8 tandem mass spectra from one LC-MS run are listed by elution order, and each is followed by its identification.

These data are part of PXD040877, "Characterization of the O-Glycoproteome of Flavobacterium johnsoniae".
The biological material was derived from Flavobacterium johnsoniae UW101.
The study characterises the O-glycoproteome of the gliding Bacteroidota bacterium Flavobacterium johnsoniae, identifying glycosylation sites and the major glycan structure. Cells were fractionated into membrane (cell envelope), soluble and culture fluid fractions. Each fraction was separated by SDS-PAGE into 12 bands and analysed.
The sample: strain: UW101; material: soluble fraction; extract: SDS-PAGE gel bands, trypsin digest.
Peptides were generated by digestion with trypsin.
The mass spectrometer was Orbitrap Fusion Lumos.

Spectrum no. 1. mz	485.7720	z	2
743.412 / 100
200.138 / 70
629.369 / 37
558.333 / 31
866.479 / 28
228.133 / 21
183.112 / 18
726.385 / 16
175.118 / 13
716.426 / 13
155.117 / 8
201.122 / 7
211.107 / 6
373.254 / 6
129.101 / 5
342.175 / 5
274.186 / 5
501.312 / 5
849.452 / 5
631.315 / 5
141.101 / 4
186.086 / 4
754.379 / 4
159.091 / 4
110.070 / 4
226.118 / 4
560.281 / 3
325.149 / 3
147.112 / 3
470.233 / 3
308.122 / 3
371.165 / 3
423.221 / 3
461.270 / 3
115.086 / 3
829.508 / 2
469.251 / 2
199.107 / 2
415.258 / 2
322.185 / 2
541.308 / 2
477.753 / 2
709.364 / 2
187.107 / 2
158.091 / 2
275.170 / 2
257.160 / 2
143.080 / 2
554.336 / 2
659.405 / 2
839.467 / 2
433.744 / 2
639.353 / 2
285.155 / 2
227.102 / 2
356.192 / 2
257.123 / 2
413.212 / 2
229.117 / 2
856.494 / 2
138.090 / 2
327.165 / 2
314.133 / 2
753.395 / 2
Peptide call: NLNAGQVVR, very strong, 99%
Calculated mass: 969.5356 Da
Stretches of unproven order: none
Fragment ions:
743.412	y7
200.138	a2
629.369	y6
558.333	y5
228.133	b2
726.385	y7-NH3
175.118	y1
211.107	b2-NH3
373.254	y3
342.175	b3
274.186	y2
501.312	y4
186.086	internal-NA
325.149	b3-NH3
470.233	b5
371.165	internal-NAGQ
541.308	y5-NH3
158.091	y1-NH3
257.160	y2-NH3
839.467	y8-NH3
285.155	internal-GQV
356.192	internal-LNAG
257.123	internal-AGQ
413.212	b4
856.494	y8

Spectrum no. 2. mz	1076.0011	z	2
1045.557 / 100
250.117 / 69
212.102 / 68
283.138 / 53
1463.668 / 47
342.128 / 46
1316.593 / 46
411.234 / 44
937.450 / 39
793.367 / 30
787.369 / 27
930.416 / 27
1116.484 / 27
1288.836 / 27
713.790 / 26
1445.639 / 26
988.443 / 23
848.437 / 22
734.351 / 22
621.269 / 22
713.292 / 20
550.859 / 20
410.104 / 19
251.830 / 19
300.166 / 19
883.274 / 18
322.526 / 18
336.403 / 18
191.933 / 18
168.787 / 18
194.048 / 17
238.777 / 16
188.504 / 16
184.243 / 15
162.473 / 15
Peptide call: NYPNAKFSIEGHTDNTGSAK, strong, 90%
Calculated mass: 2150.0029 Da
Stretches of unproven order: N1-Y2, P3-K6, S8-I9, E10-G11, T13-K20
Fragment ions:
250.117	a2
283.138	internal-PNA
1463.668	y14
1316.593	y13
411.234	internal-PNAK
937.450	y18 2+
793.367	y8
787.369	y15-H2O 2+
930.416	y9
1116.484	y11
1445.639	y14-H2O

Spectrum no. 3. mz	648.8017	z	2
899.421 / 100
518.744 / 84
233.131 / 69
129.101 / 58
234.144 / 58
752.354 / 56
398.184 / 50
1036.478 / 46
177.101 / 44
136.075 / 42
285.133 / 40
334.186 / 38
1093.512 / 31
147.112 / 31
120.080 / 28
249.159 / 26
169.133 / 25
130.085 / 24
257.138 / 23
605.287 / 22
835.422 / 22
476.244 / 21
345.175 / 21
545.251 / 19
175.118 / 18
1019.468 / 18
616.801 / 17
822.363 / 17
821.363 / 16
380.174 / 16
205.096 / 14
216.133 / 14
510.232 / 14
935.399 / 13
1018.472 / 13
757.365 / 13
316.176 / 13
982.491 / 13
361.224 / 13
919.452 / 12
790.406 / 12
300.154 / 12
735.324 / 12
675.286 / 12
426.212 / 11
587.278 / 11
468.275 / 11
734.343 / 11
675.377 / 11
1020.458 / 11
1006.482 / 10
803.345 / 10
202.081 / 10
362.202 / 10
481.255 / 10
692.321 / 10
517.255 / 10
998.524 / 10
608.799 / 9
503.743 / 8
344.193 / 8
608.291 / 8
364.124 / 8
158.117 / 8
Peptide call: M(+15.99)IHFFENQSK, very strong, 99%
Calculated mass: 1295.5969 Da
Stretches of unproven order: M1-I2
Fragment ions:
899.421	y7
518.744	y8 2+
233.131	a2
129.101	y1-H2O
234.144	y2
752.354	y6
398.184	b3
1036.478	y8
285.133	internal-HF
334.186	b3-CH4SO
147.112	y1
120.080	imm(F)
130.085	y1-NH3
257.138	internal-HF-CO
605.287	y5
476.244	y4
345.175	y3-NH3
545.251	b4
616.801	precursor-CH4SO 2+
822.363	b6 isotope
821.363	b6
380.174	b3-H2O
216.133	y2-H2O
510.232	y8-NH3 2+
935.399	b7
1018.472	y8-H2O
757.365	b6-CH4SO
735.324	y6-NH3
587.278	y5-H2O
734.343	y6-H2O
803.345	b6-H2O
362.202	y3
481.255	b4-CH4SO
692.321	b5
517.255	a4
344.193	y3-H2O

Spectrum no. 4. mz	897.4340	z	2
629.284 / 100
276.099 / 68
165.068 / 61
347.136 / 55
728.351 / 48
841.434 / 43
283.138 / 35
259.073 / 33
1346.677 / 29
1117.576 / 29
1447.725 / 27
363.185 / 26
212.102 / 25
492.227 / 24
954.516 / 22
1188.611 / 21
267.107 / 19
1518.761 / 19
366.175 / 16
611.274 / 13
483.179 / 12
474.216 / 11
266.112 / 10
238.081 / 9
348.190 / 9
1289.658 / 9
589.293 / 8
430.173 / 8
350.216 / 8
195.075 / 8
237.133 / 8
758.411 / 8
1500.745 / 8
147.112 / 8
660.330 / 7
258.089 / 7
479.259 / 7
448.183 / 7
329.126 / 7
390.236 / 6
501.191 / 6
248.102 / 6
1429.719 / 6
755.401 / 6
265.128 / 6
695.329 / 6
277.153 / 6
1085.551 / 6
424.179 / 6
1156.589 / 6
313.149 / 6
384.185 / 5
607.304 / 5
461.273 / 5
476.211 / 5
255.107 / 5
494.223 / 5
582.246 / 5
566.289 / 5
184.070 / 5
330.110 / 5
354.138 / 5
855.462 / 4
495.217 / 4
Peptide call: M(+15.99)QATGTAYIIVHESEK, very strong, 99%
Calculated mass: 1792.8666 Da
Stretches of unproven order: M1-Q2, S14-E15
Fragment ions:
629.284	y5
276.099	b2
347.136	b3
728.351	y6
841.434	y7
283.138	b3-CH4SO
259.073	b2-NH3
1346.677	y12
1117.576	y9
1447.725	y13
363.185	y3
212.102	b2-CH4SO
492.227	y4
954.516	y8
1188.611	y10
267.107	internal-HE
1518.761	y14
366.175	internal-VHE
611.274	y5-H2O
483.179	internal-HESE
474.216	y4-H2O
348.190	internal-AYI
1289.658	y11
430.173	b4-H2O
350.216	internal-IVH
237.133	internal-VH
1500.745	y14-H2O
147.112	y1
258.089	b2-H2O
479.259	internal-IVHE
448.183	b4
329.126	b3-H2O
390.236	internal-YII
248.102	a2
1429.719	y13-H2O
277.153	internal-YI
384.185	b4-CH4SO
461.273	internal-AYII
330.110	b3-NH3
354.138	internal-HES

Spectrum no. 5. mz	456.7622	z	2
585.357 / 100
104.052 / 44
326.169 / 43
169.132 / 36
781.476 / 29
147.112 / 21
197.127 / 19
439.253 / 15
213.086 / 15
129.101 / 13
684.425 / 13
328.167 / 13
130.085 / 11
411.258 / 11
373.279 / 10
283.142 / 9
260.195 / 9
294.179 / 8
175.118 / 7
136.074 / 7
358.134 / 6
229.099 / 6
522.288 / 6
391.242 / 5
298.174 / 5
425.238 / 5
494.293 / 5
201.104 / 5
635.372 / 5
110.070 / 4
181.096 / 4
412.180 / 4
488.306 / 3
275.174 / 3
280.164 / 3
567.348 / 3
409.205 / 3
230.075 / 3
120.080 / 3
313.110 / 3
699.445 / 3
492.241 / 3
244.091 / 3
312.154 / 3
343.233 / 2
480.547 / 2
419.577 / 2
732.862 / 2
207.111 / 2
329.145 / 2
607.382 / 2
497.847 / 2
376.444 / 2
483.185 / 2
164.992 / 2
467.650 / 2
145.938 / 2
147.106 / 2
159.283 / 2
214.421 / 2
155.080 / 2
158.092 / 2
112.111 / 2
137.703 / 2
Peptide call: MPVPDIIK, very strong, 99%
Calculated mass: 911.5150 Da
Stretches of unproven order: none
Fragment ions:
585.357	y5
104.052	imm(M)
326.169	internal-PDI
169.132	internal-PV-CO
781.476	y7
147.112	y1
197.127	internal-PV
439.253	internal-PDII
213.086	internal-PD
129.101	y1-H2O
684.425	y6
328.167	b3
130.085	y1-NH3
373.279	y3
260.195	y2
294.179	internal-PVP
229.099	b2
522.288	internal-PVPDI
391.242	y7 2+
425.238	internal-VPDI
201.104	a2
635.372	internal-PVPDII
488.306	y4
567.348	y5-H2O
409.205	internal-PVPD
312.154	internal-VPD

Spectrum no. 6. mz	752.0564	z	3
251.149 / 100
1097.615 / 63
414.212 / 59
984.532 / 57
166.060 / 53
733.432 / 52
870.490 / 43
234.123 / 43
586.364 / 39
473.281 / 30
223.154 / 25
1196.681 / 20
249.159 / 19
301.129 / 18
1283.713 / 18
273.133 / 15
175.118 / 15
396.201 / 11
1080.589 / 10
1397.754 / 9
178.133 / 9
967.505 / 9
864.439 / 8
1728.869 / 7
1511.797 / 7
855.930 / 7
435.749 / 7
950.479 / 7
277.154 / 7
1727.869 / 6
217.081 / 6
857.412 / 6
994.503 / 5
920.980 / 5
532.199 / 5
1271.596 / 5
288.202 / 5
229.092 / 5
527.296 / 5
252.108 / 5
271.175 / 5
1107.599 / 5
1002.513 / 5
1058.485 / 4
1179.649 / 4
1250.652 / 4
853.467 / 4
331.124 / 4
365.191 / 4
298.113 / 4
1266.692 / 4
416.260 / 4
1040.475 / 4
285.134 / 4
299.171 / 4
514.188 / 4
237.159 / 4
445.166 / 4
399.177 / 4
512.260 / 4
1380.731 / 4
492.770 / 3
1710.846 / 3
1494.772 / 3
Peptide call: IHYISENNSVLNHFLGQIR, very strong, 99%
Calculated mass: 2253.1654 Da
Stretches of unproven order: I1-H2, S5-E6
Fragment ions:
251.149	b2
1097.615	y9
414.212	b3
984.532	y8
733.432	y6
870.490	y7
586.364	y5
473.281	y4
223.154	a2
1196.681	y10
249.159	internal-YI-CO
301.129	internal-HY
1283.713	y11
273.133	internal-HY-CO
175.118	y1
396.201	b3-H2O
1080.589	y9-NH3
1397.754	y12
967.505	y8-NH3
864.439	y15 2+
1728.869	y15 isotope
1511.797	y13
855.930	y15-NH3 2+
435.749	y7 2+
277.154	internal-YI
1727.869	y15
217.081	internal-SE
857.412	b7
920.980	y16 2+
288.202	y2
229.092	internal-NN
527.296	b4
252.108	internal-NH
271.175	y2-NH3
1002.513	y17 2+
1058.485	b9
1179.649	y10-NH3
853.467	y7-NH3
331.124	internal-SEN
365.191	internal-LNH
1266.692	y11-NH3
416.260	y3
1040.475	b9-H2O
285.134	internal-HF
299.171	internal-LGQ
445.166	internal-SENN
399.177	internal-NHF
512.260	internal-LNHF
1380.731	y12-NH3
492.770	y8 2+
1710.846	y15-NH3
1494.772	y13-NH3

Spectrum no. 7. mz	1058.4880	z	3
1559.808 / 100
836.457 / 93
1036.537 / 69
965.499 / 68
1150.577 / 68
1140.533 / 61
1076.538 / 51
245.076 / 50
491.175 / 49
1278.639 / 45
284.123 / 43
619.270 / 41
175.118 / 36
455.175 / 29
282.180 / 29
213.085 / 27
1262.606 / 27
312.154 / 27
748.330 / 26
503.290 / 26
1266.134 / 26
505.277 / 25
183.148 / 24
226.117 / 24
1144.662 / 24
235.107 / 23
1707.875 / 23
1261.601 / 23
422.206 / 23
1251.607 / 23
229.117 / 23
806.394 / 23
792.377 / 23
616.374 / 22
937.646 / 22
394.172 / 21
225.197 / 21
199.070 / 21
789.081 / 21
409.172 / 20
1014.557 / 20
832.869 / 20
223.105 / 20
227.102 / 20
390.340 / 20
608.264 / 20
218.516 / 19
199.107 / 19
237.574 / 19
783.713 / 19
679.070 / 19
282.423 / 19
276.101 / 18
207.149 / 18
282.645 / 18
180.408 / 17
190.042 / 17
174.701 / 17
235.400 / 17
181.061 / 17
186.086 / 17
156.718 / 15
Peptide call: EDIDFDNPDYDKFPALQNAEGYITNLR, strong, 90%
Calculated mass: 3172.4625 Da
Stretches of unproven order: E1-D2, I3-F13, P14-L16, G21-Y22, T24-L26
Fragment ions:
1559.808	y14
836.457	y7
1036.537	y9
965.499	y8
1150.577	y10
245.076	b2
491.175	internal-PDYD
1278.639	y11
619.270	internal-PDYDK
175.118	y1
455.175	b4-H2O
282.180	internal-PAL
1262.606	y11-NH3 isotope
503.290	y4
1261.601	y11-NH3
616.374	y5

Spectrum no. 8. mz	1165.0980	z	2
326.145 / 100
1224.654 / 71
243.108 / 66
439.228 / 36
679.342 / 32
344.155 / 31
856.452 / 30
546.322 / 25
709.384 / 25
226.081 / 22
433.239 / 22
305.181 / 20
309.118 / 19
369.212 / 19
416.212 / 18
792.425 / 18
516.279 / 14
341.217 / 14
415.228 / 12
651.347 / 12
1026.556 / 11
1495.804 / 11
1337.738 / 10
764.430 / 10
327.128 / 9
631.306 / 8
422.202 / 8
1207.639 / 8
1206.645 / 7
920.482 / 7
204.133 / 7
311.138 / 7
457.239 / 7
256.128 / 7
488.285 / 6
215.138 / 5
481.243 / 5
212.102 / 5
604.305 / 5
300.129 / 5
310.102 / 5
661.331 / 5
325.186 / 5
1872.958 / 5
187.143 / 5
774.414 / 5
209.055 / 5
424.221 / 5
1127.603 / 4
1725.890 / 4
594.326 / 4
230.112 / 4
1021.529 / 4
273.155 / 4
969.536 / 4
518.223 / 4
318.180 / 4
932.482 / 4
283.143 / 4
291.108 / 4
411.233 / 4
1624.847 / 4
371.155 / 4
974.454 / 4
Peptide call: NQTIFTEGTLPTGIFYIQTGK, very strong, 99%
Calculated mass: 2328.2002 Da
Stretches of unproven order: N1-Q2, G8-T9, G20-K21
Fragment ions:
326.145	b3-H2O
1224.654	y11
243.108	b2
439.228	b4-H2O
679.342	internal-PTGIFY
344.155	b3
856.452	y7
546.322	y5
709.384	y6
226.081	b2-NH3
433.239	y4
305.181	y3
369.212	internal-GTLP
416.212	y4-NH3
516.279	internal-PTGIF
415.228	y4-H2O
1026.556	y9
1495.804	y14
1337.738	y12
327.128	b3-NH3
1207.639	y11-NH3
1206.645	y11-H2O
204.133	y2
311.138	internal-FY
457.239	b4
256.128	internal-PTG
215.138	internal-TI
481.243	internal-GIFY
212.102	internal-QT-H2O
604.305	b5
1872.958	y17
187.143	internal-TI-CO
424.221	internal-IFY
1127.603	y10
1725.890	y16
230.112	internal-QT
969.536	y8
318.180	internal-GIF
283.143	internal-FY-CO
1624.847	y15
974.454	b9-H2O